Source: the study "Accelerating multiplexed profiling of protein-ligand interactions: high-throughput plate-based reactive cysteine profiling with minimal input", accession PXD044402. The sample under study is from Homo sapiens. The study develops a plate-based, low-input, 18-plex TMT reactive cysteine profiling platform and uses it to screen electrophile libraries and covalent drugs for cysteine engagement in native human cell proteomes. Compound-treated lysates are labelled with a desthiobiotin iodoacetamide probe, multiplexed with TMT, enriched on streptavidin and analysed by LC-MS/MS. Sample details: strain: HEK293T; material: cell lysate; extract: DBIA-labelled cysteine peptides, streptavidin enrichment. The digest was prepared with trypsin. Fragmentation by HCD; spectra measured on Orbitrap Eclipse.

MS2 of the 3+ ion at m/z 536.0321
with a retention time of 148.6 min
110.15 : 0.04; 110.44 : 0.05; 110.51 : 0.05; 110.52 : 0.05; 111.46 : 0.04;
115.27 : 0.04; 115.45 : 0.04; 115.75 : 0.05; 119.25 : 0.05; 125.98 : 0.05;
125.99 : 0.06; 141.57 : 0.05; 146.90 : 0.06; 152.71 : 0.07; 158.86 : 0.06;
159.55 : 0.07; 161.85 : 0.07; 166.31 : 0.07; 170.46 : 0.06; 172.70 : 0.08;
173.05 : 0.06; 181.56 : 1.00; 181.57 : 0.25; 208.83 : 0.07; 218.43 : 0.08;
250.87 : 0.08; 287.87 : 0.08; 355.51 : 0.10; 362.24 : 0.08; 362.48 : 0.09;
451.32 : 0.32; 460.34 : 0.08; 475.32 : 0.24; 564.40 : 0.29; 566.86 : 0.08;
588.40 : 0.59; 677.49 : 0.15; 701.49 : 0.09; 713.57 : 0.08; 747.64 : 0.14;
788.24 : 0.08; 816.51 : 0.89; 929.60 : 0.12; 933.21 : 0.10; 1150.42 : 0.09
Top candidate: [TMTpro]-GLLIDLLIK[TMTpro]
Match probability: 99%
Mods: a TMTpro tag on the N-terminus and a TMTpro tag on K9; Elemental formula: C64[13C]14H138N12[15N]4O18; Precursor error: +1.2 ppm; Share of listed intensity explained: 44%; Backbone bonds with an ion: 8 of 8; Stretches of unproven order: none
Matched peaks: 362.24 is b1; 451.32 is y1; 475.32 is b2; 564.40 is y2; 588.40 is b3; 677.49 is y3; 701.49 is b4; 816.51 is b5; 929.60 is b6